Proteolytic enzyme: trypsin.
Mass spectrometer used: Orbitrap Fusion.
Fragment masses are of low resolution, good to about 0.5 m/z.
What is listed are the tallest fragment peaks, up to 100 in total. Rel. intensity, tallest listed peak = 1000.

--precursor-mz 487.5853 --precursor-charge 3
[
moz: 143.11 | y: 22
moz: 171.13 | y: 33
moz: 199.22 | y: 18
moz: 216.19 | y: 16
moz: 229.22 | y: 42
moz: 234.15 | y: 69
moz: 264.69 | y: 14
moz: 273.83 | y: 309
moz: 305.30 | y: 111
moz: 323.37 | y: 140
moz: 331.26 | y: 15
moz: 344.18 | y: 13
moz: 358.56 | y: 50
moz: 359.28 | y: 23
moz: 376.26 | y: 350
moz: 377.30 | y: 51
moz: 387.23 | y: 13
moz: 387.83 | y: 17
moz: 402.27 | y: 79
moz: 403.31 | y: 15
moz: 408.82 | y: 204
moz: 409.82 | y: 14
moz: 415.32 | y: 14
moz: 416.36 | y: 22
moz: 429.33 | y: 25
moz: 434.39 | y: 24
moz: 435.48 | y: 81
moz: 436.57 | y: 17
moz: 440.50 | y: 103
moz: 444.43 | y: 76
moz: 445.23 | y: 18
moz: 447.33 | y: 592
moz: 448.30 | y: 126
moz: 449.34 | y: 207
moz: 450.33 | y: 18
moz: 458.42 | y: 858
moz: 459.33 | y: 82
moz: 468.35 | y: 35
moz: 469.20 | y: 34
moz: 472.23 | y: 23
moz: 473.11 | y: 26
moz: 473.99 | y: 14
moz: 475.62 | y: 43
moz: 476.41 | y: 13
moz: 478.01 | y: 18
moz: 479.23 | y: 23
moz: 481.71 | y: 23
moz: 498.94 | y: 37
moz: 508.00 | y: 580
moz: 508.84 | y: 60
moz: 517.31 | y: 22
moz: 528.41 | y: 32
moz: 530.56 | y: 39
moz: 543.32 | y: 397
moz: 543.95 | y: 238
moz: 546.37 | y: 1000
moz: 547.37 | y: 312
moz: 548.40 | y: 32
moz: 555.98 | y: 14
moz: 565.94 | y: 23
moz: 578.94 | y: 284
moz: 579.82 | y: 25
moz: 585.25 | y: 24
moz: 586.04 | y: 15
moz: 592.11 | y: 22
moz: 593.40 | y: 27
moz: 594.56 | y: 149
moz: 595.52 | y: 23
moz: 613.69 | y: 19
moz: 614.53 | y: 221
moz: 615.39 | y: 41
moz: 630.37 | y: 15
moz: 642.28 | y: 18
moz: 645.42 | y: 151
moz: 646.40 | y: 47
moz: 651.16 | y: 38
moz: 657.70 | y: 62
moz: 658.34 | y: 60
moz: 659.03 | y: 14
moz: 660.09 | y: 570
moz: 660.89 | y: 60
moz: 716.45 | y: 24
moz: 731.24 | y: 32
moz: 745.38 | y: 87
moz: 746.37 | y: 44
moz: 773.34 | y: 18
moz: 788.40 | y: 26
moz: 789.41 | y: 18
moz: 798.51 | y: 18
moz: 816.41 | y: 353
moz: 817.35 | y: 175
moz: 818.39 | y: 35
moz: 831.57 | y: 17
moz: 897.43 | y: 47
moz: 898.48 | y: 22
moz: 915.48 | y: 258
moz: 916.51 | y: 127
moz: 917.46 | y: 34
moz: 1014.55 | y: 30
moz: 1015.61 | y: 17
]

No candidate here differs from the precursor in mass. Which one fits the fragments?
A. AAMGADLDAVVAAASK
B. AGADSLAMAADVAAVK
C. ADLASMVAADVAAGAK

AAMGADLDAVVAAASK, candidate A.

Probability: 0.99
What each peak is: b(2) (143.11) | y(2) (234.15) | y(6)^2 (273.83) | y(3) (305.30) | y(7)^2 (323.37) | y(4) (376.26) | y(4) iso1 (377.30) | b(5) (402.27) | b(5) iso1 (403.31) | b(9)^2 (408.82) | y(9)^2 (416.36) | y(5)-H2O (429.33) | y(5) (447.33) | y(5) iso1 (448.30) | b(10)-H2O^2 (449.34) | b(10)^2 (458.42) | b(11)^2 (508.00) | b(6) (517.31) | y(6)-H2O (528.41) | y(11)^2 (530.56) | b(12)^2 (543.32) | y(6) (546.37) | y(6) iso1 (547.37) | y(12)^2 (565.94) | b(13)^2 (578.94) | y(13)^2 (594.56) | b(14)^2 (614.53) | y(7) (645.42) | y(7) iso1 (646.40) | y(14)^2 (660.09) | y(8) (716.45) | b(8) (745.38) | b(8) iso1 (746.37) | b(9) (816.41) | b(9) iso1 (817.35) | b(10)-H2O (897.43) | b(10)-H2O iso1 (898.48) | b(10) (915.48) | b(10) iso1 (916.51) | b(11) (1014.55) | b(11) iso1 (1015.61)